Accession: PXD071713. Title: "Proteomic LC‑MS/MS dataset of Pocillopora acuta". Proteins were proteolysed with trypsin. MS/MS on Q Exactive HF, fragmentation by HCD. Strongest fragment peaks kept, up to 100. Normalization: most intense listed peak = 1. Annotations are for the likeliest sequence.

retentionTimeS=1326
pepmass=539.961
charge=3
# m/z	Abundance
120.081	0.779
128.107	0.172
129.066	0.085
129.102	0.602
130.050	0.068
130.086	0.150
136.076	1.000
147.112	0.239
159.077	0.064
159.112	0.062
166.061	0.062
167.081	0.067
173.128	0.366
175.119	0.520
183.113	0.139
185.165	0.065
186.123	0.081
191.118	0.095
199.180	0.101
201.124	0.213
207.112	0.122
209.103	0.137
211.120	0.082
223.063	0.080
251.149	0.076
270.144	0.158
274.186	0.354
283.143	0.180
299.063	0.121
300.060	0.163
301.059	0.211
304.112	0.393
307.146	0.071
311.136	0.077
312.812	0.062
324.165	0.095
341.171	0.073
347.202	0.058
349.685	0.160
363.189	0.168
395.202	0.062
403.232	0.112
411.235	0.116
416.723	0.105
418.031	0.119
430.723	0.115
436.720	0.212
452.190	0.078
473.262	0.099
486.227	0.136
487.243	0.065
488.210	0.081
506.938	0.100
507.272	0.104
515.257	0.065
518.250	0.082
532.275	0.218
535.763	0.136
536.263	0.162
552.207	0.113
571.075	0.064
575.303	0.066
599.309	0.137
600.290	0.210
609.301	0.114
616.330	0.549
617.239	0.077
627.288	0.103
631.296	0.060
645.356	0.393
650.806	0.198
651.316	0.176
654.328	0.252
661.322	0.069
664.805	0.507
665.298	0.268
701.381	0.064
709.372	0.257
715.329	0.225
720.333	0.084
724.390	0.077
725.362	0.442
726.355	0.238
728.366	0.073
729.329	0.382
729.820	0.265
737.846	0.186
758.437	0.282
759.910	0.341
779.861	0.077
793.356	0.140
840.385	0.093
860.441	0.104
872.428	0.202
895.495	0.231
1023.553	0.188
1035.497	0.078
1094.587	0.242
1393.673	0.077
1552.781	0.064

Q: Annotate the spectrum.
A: y1 (175.119), y2 (274.186), y3 (403.232), y4 (532.275), y5 (645.356), y6 (758.437), y7 (895.495), y8 (1023.553), y9 (1094.587), y10(2+) (616.330), y12(2+) (709.372), y13(2+) (759.910), y13(3+) (506.938), b2 (201.124), b8 (860.441), b8(2+) (430.723), b2-18 (183.113), b3-18 (270.144), a2 (173.128), internal SVH (324.165), internal SVHA (395.202), y13(3+) isotope (507.272)

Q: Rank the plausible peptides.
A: VTSVHAQHLIEEVR
Conf.: firm, 99%
Next best: none close